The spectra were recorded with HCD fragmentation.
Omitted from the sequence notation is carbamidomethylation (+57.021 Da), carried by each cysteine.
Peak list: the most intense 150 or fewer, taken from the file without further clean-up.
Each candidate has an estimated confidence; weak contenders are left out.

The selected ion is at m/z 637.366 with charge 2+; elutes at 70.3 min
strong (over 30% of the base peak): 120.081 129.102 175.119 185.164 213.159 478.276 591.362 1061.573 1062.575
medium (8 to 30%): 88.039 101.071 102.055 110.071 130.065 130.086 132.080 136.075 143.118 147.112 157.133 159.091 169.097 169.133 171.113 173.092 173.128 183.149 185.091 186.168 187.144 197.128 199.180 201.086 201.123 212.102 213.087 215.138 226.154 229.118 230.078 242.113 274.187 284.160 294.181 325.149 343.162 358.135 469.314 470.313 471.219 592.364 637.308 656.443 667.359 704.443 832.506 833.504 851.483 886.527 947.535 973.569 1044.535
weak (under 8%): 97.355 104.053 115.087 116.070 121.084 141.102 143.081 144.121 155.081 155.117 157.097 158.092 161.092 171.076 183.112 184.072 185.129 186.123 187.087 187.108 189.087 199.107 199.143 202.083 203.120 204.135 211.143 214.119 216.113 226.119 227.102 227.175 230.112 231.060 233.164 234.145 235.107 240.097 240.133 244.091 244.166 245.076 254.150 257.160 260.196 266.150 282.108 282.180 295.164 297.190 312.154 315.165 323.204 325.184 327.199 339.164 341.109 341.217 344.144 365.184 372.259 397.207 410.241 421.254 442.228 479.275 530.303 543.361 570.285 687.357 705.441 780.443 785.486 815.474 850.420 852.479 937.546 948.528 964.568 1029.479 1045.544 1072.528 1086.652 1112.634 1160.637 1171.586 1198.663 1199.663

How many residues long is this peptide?
11 residues long.

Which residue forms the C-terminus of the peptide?
Arginine, i.e. R.

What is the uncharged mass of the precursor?
In daltons, 1272.717, from (m/z − 1.00728) × 2.

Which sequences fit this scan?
{"LVNDQLLGFVR": "near certain, 99%"}

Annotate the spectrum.
- Imm-D, 88.039
- Imm-Q, 101.071
- Imm-F, 120.081
- Imm-F iso1, 121.084
- y1-NH3, 158.092
- y1, 175.119
- a2, 185.164
- a2 iso1, 186.168
- b2, 213.159
- y2-NH3, 257.160
- y2, 274.187
- b3, 327.199
- internal NDQ, 358.135
- y3, 421.254
- b4, 442.228
- internal NDQL, 471.219
- y4, 478.276
- b5, 570.285
- y5, 591.362
- y5 iso1, 592.364
- y6, 704.443
- y6 iso1, 705.441
- y7-NH3, 815.474
- y7, 832.506
- y7 iso1, 833.504
- y8, 947.535
- y9-NH3, 1044.535
- y9-NH3 iso1, 1045.544
- y9, 1061.573
- y9 iso1, 1062.575
- y10, 1160.637

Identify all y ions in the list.
y1, y2, y3, y4, y5, y6, y7, y8, y9 and y10.

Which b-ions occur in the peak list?
b2, b3, b4 and b5.

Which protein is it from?
Sister chromatid cohesion protein PDS5 homolog A (PDS5A, Q29RF7), residues 394 to 404.